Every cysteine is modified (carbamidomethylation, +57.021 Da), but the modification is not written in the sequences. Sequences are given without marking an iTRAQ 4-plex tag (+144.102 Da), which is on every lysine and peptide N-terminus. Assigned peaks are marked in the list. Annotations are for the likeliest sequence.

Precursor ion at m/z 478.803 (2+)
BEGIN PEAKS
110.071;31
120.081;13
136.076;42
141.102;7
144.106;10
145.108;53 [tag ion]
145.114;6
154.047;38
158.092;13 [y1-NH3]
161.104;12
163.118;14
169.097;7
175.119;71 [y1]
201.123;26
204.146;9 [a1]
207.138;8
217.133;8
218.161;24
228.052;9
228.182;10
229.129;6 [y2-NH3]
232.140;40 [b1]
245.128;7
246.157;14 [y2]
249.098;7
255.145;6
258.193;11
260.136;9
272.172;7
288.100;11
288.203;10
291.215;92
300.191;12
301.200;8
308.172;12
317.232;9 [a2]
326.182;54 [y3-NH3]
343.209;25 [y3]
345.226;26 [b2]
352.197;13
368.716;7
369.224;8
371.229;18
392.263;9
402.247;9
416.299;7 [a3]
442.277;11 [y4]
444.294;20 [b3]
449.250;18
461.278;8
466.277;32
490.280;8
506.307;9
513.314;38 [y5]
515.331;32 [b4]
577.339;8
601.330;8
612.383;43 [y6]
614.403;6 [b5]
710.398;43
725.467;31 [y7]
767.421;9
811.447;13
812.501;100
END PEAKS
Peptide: SIVAVPAR
Reliability: 99%
Runners-up: none in contention
Monoisotopic mass: 955.5937 Da | Explained intensity: 40% | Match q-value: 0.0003 | Source protein: Solute carrier family 22 member 14 (Slc22a14, Q497L9) | Residues: 416-423 | Species: Mus musculus | Measured neutral mass: 955.591 Da | Order not shown by the fragments: none

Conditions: Sample organism: Mus musculus. Conditions of this sample: material: sperm; itraq mix: Cmtm4 knockout and wild type. The proteins had been digested by trypsin. Tandem mass spectra were obtained on Q Exactive.